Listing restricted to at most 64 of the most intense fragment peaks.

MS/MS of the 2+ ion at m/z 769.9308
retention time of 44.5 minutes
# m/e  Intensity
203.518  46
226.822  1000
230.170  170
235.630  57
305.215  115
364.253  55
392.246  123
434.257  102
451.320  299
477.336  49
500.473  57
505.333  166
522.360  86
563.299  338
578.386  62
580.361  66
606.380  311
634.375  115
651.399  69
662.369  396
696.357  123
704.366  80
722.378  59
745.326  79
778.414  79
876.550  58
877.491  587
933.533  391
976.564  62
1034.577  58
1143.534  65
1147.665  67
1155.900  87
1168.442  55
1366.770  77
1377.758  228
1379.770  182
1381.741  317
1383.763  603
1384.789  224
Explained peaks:
- 451.32: y1
- 522.36: y2
- 651.40: y3
- 877.49: y5
- 976.56: y6
- 434.26: b1
- 563.30: b2
- 662.37: b3
- 505.33: y2-17
- 634.38: a3
- 305.22: whole tag
Ranking:
  [+304.2071]-EEVPEEAK[+304.2071] (99%)
Modified residues: a TMTpro tag on the N-terminus and a TMTpro tag on K8; Monoisotopic mass: 1537.8485 Da; Precursor mass error: -0.9 ppm; Share of listed intensity explained: 33%

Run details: The proteins underwent trypsin digestion. Instrument | Orbitrap Fusion Lumos.